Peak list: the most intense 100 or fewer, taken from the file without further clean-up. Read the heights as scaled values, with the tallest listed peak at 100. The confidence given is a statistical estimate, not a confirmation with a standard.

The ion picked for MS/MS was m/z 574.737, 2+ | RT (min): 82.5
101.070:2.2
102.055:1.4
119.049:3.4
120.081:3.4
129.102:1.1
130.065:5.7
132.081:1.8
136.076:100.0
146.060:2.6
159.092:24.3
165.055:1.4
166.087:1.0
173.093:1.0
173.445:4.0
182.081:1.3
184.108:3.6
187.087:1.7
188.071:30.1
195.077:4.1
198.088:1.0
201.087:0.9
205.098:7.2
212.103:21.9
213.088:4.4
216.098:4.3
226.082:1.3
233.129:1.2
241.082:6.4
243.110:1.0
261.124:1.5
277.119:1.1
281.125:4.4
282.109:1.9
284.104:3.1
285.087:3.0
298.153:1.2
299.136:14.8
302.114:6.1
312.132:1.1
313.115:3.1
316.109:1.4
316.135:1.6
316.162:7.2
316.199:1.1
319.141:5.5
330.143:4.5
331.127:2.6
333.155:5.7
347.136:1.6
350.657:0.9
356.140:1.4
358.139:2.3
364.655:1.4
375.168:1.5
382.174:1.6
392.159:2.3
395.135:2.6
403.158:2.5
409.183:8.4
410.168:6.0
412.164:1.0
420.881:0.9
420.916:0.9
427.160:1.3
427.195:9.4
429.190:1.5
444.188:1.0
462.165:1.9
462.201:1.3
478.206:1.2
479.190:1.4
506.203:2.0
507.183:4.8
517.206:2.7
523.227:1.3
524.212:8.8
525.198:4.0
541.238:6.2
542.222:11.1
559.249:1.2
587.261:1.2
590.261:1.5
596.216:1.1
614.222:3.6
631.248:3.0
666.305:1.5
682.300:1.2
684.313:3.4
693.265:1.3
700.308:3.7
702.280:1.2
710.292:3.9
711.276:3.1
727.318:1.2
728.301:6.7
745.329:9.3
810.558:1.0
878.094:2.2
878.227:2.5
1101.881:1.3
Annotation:
205.098	y1 +W
319.141	y2 +N
745.329	y6
241.082	b2 +[Gln->pyro-Glu]-QE
702.280	b6
187.087	y1-H2O
302.114	y2-NH3
429.190	y3-H2O
517.206	y4-NH3
631.248	y5-NH3
727.318	y6-H2O
728.301	y6-NH3
213.088	a2
281.125	internal-PNS-H2O
299.136	internal-PNS
312.132	internal-NSQ-H2O
330.143	internal-NSQ
375.168	internal-YPN
427.195	internal-PNSQ
444.188	internal-NSQN
462.201	internal-YPNS
541.238	internal-PNSQN
101.070	Imm-Q
102.055	Imm-E
136.076	Imm-Y
159.092	Imm-W
Best candidate: [Gln->pyro-Glu]-QEYPNSQNW - 99%
Modified residues: cyclisation to pyroglutamate on the N-terminus; Chemical formula: C51H65N13O18; Share of listed intensity explained: 49%; Backbone bonds with an ion: 5 of 8; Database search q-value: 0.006; From protein: Microtubule-associated protein 4 (MAP4, P27816); Precursor neutral mass: 1147.459 Da

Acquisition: Material from Homo sapiens was analysed. No protease digestion was performed before the peptides were measured. The instrument used was Orbitrap Fusion.